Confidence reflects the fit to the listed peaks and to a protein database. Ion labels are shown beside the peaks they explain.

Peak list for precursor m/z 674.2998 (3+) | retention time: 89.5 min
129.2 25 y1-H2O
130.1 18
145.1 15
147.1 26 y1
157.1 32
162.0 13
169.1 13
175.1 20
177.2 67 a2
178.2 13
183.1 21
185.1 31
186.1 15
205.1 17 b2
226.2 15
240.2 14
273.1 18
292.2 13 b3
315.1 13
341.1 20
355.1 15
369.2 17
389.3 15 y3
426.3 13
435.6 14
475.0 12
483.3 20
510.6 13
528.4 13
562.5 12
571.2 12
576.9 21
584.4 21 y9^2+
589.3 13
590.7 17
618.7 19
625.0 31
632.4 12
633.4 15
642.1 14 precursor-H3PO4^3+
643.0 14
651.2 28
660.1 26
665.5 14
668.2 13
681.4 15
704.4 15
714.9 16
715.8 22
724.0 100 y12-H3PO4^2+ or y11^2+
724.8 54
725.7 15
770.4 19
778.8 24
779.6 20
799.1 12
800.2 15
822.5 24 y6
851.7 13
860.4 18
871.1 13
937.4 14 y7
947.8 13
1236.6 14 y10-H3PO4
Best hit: GFSGQPLS(+79.97)DDDNYRIEK
Probability: 98%
Modified residues: phosphorylation on S8
Share of listed intensity explained: 28%
Source protein: Uncharacterized protein YOR385W (YOR385W, Q08909)
Residues: 3-19
Residues whose order the peaks leave open: G1-F2, G4-S8, N12-R14, I15-E16

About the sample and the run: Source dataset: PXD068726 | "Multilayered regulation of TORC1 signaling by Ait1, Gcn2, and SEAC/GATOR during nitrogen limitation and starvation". Species of origin: Saccharomyces cerevisiae. The proteins underwent trypsin digestion. The instrument in this experiment was Orbitrap Fusion Lumos. Fragment tolerance: 0.5 m/z.